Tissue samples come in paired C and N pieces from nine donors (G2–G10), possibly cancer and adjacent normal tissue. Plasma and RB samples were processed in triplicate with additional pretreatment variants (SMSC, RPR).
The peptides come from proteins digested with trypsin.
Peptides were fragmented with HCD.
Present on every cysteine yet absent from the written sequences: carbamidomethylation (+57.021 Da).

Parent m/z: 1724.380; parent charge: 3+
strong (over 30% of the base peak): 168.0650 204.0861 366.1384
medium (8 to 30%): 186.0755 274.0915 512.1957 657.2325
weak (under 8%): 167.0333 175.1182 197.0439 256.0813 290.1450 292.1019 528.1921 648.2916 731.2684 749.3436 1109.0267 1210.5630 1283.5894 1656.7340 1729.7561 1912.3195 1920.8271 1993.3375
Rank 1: not identified